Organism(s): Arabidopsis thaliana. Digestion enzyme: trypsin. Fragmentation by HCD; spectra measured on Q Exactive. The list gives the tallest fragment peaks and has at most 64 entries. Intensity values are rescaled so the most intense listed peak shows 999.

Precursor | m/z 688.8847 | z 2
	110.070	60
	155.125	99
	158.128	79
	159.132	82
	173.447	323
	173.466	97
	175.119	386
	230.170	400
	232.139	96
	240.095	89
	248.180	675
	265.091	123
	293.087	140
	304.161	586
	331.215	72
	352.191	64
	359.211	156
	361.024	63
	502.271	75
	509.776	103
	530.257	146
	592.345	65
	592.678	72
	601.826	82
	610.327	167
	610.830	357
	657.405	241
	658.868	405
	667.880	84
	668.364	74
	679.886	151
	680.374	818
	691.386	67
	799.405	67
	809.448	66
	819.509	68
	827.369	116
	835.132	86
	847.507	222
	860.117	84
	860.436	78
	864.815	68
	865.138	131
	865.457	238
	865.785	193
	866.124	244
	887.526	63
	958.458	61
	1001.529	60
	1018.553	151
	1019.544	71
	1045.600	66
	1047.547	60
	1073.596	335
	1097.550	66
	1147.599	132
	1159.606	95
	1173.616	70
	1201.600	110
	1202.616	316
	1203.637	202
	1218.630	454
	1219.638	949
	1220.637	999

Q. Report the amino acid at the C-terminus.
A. That is arginine (R).

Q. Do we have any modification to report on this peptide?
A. Modified: yes (a TMT 6/10/11-plex tag on the N-terminus and a TMT 6/10/11-plex tag on K3).

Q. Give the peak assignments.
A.
| m/z | ion |
|---|---|
| 175.12 | y1 |
| 304.16 | y2 |
| 530.26 | y4 |
| 1018.55 | y6 |
| 509.78 | y6(2+) |
| 359.21 | b1 |
| 847.51 | b3 |
| 1073.60 | b5 |
| 601.83 | b6(2+) |
| 1001.53 | y6-NH3 |
| 331.22 | a1 |
| 819.51 | a3 |
| 680.37 | prec-NH3(2+) |
| 230.17 | tag ion |

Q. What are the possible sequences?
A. [TMT6plex]-EMK[TMT6plex]PEER (95%)

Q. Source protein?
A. Alpha-glucan phosphorylase 2, cytosolic (PHS2, Q9SD76), residues 596 to 602; it is shared, with other genes numbering 1.

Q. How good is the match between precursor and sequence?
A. Calculation gives m/z 688.8840, hence an error of +1.0 ppm.

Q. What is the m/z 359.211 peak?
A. The identity of the m/z 359.211 peak is b1: the first residue (E), charge 1+.